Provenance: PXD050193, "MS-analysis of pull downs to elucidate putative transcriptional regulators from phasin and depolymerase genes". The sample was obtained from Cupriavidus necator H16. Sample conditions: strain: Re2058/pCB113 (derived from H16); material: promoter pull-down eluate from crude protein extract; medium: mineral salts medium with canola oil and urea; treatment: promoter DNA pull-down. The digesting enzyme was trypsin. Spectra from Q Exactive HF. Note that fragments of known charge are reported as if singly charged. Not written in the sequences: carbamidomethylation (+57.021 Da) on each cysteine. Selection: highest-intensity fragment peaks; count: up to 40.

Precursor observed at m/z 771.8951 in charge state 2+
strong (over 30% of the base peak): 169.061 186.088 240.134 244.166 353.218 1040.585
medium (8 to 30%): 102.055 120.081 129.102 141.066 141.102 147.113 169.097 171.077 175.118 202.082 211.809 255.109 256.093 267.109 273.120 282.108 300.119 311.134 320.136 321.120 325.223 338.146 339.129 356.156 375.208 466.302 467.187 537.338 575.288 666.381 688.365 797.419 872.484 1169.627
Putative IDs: {"ANSTEPAAILAEMPK": "very high"}
Modified residues: none
Elemental formula: C66H111N17O23S
Monoisotopic mass: 1541.7759 Da
Mass error: -0.2 ppm
Matched intensity: 69%
Bonds covered: 10 of 14
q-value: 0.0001
From protein: ABC-type transporter, periplasmic component: HAAT family (livK2, Q0K7B6)
Organism: Cupriavidus necator
Measured neutral mass: 1541.776 Da
Fragment ions:
147.113 y1
244.166 y2
375.208 y3
575.288 y5
688.365 y6
872.484 y8
1040.585 y10
1169.627 y11
186.088 b2
273.120 b3
129.102 y1-H2O
169.061 b2-NH3
255.109 b3-H2O
256.093 b3-NH3
356.156 b4-H2O
141.102 PA-CO internal
169.097 PA internal
202.082 NS internal
240.134 PAA internal
353.218 PAAI internal
466.302 PAAIL internal
537.338 PAAILA internal
102.055 imm(E)